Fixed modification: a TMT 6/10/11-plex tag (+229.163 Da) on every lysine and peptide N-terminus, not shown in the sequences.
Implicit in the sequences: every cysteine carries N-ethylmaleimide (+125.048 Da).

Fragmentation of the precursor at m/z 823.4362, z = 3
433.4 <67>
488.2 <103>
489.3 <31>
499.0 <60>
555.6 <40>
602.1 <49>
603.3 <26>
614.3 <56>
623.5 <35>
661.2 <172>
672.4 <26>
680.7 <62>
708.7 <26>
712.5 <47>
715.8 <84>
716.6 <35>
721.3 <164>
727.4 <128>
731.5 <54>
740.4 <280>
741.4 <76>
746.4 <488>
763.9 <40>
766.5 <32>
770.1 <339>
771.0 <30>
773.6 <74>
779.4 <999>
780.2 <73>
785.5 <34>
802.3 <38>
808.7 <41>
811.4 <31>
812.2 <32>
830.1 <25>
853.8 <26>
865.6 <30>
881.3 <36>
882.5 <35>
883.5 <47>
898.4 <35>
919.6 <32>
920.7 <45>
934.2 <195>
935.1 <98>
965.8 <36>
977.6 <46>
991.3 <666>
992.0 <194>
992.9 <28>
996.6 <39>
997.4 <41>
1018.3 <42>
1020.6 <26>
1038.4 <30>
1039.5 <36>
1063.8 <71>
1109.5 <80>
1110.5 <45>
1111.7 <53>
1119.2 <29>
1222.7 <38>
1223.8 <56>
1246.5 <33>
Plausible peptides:
- IPEQSVLLLHACAHNPTGVD (prob. 0.99)
Protein: Aspartate aminotransferase, mitochondrial (Got2, P05202) | Location: 201-220 | Precursor neutral mass: 2467.287 Da | Specificity: one end was not made by the enzyme
Peak assignments: [(488.2, "y5"), (489.3, "y5 M+1"), (602.1, "y6"), (603.3, "y6 M+1"), (661.2, "b15³⁺"), (715.8, "b11²⁺"), (721.3, "y7-H2O or b17-H2O³⁺"), (727.4, "b17³⁺"), (746.4, "b18³⁺"), (779.4, "b19³⁺"), (830.1, "b12²⁺"), (883.5, "b6"), (934.2, "b14²⁺"), (991.3, "b15²⁺"), (996.6, "b7"), (1038.4, "y9"), (1222.7, "b9"), (1246.5, "y11")]

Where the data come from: The analysed material came from Mus musculus. The protein sample was treated with trypsin for digestion. Spectra from LTQ Orbitrap Velos, fragmentation method CID. MS2 resolution: low (0.5 m/z tolerance).